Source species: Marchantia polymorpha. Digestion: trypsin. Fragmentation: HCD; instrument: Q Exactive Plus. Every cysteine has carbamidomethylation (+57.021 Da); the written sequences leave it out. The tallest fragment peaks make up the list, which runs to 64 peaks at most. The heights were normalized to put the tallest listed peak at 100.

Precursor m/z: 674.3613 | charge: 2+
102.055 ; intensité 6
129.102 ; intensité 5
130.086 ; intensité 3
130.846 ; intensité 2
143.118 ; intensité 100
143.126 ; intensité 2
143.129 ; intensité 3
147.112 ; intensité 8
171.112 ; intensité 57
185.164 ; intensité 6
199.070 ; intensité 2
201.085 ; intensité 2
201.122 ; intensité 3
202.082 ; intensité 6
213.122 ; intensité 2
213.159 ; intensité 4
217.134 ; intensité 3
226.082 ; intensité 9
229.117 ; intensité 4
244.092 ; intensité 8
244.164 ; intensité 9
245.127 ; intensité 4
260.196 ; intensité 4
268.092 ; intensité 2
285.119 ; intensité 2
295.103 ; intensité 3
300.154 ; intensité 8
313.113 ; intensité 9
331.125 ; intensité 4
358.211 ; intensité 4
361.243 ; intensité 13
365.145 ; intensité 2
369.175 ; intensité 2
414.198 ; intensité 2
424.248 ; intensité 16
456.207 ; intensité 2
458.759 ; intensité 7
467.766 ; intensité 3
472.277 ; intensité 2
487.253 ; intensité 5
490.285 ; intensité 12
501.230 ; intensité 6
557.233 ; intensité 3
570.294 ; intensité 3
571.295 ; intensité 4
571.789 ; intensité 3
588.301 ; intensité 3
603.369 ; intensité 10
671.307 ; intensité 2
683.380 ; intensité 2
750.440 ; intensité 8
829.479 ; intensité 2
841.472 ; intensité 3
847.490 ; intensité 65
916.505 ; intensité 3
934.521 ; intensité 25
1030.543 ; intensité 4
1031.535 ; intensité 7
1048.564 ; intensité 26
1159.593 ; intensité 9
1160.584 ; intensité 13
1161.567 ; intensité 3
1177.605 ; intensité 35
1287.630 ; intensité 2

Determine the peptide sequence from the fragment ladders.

The precursor m/z of 674.3613 at charge 2+ translates to a neutral mass of 1346.708 Da.

Reading from the C-terminal end, the y series starts at water plus a proton (19.018):
y1 147.112: +128.094 = K
y2 260.196: +113.084 = L/I
y3 361.243: +101.047 = T
y4 490.285: +129.042 = E
y5 603.369: +113.084 = L/I
y6 750.440: +147.071 = F
y7 847.490: +97.050 = P
y8 934.521: +87.031 = S
y9 1048.564: +114.043 = N
y10 1177.605: +129.041 = E
From the final y ion to the whole peptide (MH+): 170.11 = perhaps A + V, or G + L/I (order unknown)

b series | from N-terminus | start H+ (1.007):
b2 171.112: +170.105 = perhaps A + V, or G + L/I (order unknown)
b3 300.154: +129.042 = E
b4 414.198: +114.044 = N
b5 501.230: +87.032 = S

These steps get as far as [gap 170.105]ENSPFLETLK, leaving the gaps open. Each L may be isoleucine.

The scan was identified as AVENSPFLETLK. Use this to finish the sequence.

170.105 = AV (calculated 170.106)
Calculated mass 1346.708 Da; observed 1346.708 Da.

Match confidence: near certain, 99%
Peak identities: 102.06 imm(E) | 129.10 y1-18 | 130.09 y1-17 | 143.12 a2 | 147.11 y1 | 171.11 b2 | 201.12 internal VE-28 | 202.08 internal NS | 217.13 internal PF-28 | 226.08 internal EN-18 | 229.12 internal VE | 244.09 internal EN | 245.13 internal PF | 260.20 y2 | 300.15 b3 | 313.11 internal ENS-18 | 331.13 internal ENS | 358.21 internal PFL | 361.24 y3 | 414.20 b4 | 424.25 y7^2 | 458.76 y8-18^2 | 467.77 y8^2 | 472.28 y4-18 | 487.25 internal PFLE | 490.29 y4 | 501.23 b5 | 588.30 internal PFLET | 603.37 y5 | 750.44 y6 | 829.48 y7-18 | 847.49 y7 | 916.51 y8-18 | 934.52 y8 | 1031.54 y9-17 | 1048.56 y9 | 1159.59 y10-18 | 1160.58 y10-17 | 1177.61 y10